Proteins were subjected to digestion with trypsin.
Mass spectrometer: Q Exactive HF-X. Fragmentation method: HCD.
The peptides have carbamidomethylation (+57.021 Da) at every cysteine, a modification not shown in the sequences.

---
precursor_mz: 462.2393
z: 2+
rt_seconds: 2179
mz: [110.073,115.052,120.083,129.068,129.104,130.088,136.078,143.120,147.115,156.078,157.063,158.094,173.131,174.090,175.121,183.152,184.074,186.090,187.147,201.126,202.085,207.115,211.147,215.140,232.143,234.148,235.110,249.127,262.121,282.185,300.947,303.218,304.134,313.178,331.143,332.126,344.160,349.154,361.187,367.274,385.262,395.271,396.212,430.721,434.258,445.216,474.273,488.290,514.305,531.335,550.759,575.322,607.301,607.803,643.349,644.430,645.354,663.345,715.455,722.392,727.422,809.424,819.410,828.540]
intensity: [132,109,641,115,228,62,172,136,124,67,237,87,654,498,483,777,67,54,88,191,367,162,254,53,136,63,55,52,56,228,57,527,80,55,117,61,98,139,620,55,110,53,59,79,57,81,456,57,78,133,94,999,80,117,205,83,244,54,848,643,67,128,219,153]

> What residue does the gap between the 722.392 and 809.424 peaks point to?
The spacing comes out at 87.032. That corresponds to serine (S), residue mass 87.032.

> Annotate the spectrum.
imm. F at 120.08, y1-NH3 at 158.09, a2 at 174.09, y1 at 175.12, b2-H2O at 184.07, int(TI-CO) at 187.15, b2 at 202.09, int(SF-CO) at 207.12, int(TI) at 215.14, int(SF) at 235.11, int(FT) at 249.13, b3-H2O at 331.14, b3-NH3 at 332.13, y3-NH3 at 344.16, b3 at 349.15, y3 at 361.19, y7-H2O++ at 396.21, y4 at 474.27, y5 at 575.32, y6 at 722.39, y7 at 809.42

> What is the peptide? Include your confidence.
{"NSFTIGER": "firm, 99%"}

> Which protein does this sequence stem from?
histidine kinase (CKN69_02335, A0A2R8A407, Carnobacterium divergens), residues 52 to 59 (not unique: other genes encoding it, 1).